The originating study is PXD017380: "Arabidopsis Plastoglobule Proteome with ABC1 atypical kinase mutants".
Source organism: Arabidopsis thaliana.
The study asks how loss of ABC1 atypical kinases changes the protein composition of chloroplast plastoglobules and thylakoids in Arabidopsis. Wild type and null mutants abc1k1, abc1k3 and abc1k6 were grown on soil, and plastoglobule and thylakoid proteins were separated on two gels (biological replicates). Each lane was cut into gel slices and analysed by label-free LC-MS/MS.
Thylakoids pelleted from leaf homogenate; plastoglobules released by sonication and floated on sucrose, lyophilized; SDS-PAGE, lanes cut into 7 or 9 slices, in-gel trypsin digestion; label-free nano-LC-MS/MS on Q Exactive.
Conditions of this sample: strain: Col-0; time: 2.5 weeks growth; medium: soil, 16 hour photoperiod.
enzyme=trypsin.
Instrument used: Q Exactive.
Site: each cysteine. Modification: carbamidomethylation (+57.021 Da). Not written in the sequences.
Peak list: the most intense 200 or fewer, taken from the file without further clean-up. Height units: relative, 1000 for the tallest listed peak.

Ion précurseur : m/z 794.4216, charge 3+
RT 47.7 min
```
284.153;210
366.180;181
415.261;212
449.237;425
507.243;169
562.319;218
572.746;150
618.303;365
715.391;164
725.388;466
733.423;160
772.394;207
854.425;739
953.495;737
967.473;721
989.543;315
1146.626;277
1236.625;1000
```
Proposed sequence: LTSLLGFGINEPWVEYLSNTK
Estimated probability: 90%
Other possibilities: none
Mods: none | Formula: C111H169N25O33 | Mass error: +4.8 ppm | Matched intensity: 57% | Backbone bonds with an ion: 7 of 20 | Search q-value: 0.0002 | Neutral mass: 2380.243 Da | Residues the ladder does not order: L1-L4, L5-E11, P12-W13, S18-K21
Labelled peaks:
415.261,b4
449.237,y4
562.319,y5
725.388,y6
854.425,y7
953.495,y8
1236.625,y10